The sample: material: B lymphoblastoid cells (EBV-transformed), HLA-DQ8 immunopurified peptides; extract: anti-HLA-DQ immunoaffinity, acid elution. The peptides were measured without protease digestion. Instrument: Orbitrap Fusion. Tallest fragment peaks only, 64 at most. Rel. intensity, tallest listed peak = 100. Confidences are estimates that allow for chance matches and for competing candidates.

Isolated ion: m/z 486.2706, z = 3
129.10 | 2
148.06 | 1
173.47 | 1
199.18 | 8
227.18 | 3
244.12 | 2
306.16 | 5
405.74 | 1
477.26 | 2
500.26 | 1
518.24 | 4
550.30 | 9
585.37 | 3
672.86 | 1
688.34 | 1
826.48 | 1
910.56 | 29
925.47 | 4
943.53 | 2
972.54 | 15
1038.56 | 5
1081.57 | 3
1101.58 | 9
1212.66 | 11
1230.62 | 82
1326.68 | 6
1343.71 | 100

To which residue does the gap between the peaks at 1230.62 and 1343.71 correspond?
Between the peaks lies a gap of 113.09, matching leucine or isoleucine (L/I), for which the residue mass is 113.08.

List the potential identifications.
ILEEKRAVPDRM
Probability: 99%
Other possibilities: n/a

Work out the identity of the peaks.
199.18,a2
227.18,b2
306.16,y2
518.24,y4
688.34,y6
972.54,y8
1101.58,y9
1230.62,y10
1326.68,y11-NH3
1343.71,y11

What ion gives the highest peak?
The peak at m/z 1343.71 comes from y11, that is, the last 11 residues (LEEKRAVPDRM), charge 1+.

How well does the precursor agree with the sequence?
The m/z should be 486.2695 in theory, so the error is +2.2 ppm.

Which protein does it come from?
HLA class II histocompatibility antigen, DP beta 1 chain (HLA-DPB1, P04440), residues 94 to 105.